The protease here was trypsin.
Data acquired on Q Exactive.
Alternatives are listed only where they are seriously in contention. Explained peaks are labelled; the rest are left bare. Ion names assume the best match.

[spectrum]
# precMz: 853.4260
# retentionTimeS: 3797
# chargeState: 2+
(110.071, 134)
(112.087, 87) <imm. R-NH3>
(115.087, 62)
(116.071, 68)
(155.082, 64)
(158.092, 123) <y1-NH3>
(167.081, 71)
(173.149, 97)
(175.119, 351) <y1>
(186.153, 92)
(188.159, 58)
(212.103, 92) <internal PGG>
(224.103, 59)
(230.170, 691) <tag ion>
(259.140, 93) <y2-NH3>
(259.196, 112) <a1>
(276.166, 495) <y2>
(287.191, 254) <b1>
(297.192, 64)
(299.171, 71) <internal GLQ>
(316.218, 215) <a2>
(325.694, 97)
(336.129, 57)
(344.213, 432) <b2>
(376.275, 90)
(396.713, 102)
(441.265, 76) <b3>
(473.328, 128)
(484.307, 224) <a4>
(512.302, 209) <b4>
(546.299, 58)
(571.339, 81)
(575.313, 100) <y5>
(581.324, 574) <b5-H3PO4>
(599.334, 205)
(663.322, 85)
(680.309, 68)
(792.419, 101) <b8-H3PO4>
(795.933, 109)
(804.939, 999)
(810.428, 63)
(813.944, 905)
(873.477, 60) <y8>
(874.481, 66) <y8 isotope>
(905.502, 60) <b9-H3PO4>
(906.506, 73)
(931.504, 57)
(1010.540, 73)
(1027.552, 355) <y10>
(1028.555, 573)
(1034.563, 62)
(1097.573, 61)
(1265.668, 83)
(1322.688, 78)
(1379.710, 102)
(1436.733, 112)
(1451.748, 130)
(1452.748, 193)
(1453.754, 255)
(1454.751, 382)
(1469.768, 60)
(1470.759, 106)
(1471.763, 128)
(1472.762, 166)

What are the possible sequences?
* (+229.16)-GGPAS(+79.97)PGGLQGLETR (confidence 99%)

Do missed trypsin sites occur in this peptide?
No missed sites.

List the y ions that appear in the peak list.
y1, y2, y5, y8 and y10.

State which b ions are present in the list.
b1, b2, b3 and b4.

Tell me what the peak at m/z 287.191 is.
m/z: 287.191 | Ion: b1 | Description: the first residue (G), charge 1+